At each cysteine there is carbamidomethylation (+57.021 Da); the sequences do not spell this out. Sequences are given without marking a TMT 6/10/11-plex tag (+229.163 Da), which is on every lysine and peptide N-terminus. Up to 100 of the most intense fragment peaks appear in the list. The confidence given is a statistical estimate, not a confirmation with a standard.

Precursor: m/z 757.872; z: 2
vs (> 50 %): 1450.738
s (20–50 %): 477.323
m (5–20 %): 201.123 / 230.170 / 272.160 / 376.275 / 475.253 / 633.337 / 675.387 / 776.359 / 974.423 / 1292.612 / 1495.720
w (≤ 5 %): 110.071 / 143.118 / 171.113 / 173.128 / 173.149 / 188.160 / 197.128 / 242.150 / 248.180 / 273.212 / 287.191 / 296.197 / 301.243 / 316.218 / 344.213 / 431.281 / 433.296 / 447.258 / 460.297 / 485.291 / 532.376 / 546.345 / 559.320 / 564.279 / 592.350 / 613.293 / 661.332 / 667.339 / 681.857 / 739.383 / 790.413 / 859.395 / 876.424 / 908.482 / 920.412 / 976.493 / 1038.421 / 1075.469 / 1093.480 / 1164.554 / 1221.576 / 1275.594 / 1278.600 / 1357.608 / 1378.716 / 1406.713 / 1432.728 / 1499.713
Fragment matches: y1 +K 376.275, y2 +T 477.323, y3 +D 592.350, y4 +M[+15.9949] 739.383, b1 +G 287.191, b2 +G 344.213, b3 +M 475.253, b4 +W 661.332, b5 +D 776.359, b7 +M[+15.9949]D 1038.421, y2-NH3 460.297, y4-CH4SO 675.387, y5-CH4SO 790.413, y6-CH4SO 976.493, y8-CH4SO 1164.554, b6-CH4SO 859.395, b7-CH4SO 974.423, b8-CH4SO 1075.469, a2 316.218, a3 447.258, a4 633.337, intact tag 230.170
Match: GGMWDM[+15.9949]DTK
Confidence: confident, 99%
Modifications: oxidation on M6; Monoisotopic mass: 1513.7311 Da; Matched intensity: 44%; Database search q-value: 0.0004; From protein: Formate acetyltransferase (pflB, Q99WZ7); Protein positions: 69-77; Taxon: Staphylococcus aureus

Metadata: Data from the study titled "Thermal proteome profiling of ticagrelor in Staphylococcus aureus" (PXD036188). Species: Staphylococcus aureus. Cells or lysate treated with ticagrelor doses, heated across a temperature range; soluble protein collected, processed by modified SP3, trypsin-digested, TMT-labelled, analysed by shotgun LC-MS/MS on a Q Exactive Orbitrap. Conditions of this sample: tmt mix: ticagrelor doses and temperatures (2D thermal proteome profiling). Enzyme: trypsin. Which instrument? Q Exactive.